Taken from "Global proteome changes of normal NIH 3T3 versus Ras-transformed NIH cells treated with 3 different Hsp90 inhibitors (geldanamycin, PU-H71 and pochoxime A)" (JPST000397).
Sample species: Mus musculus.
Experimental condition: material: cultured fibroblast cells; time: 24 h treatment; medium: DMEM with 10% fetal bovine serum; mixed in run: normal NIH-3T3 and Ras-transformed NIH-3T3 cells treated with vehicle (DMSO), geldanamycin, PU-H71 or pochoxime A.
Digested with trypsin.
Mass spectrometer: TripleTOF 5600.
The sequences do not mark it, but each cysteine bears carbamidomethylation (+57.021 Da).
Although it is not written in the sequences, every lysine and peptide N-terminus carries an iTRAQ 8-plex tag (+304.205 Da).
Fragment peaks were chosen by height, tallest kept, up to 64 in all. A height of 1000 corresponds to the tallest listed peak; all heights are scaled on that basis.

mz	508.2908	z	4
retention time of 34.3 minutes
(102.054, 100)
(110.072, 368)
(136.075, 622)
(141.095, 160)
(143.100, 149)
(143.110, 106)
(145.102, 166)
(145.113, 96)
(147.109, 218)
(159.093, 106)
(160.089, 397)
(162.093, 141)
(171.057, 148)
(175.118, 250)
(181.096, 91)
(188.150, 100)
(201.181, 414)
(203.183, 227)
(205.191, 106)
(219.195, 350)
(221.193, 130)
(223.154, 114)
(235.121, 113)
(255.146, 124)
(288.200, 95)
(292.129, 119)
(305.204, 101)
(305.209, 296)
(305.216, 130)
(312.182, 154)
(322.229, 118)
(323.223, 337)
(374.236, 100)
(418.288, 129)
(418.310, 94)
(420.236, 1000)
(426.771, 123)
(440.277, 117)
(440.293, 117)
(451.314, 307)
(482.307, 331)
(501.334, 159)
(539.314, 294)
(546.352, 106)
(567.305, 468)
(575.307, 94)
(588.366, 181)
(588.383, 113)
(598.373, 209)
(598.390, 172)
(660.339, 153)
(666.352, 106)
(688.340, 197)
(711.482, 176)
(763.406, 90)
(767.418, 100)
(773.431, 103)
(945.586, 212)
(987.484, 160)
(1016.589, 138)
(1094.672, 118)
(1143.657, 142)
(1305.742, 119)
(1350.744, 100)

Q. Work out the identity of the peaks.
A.
y1 451.314
y2 598.390
y3 711.482
y5 945.586
y8 1350.744
b1 420.236
b2 567.305
b8++ 660.339
a2 539.314
imm. H 110.072
imm. Y 136.075

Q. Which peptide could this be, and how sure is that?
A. DFIYQNPHIFK
Confidence: almost certain, 99%

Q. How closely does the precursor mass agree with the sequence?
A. Theoretical m/z 508.2884; mass error +4.6 ppm.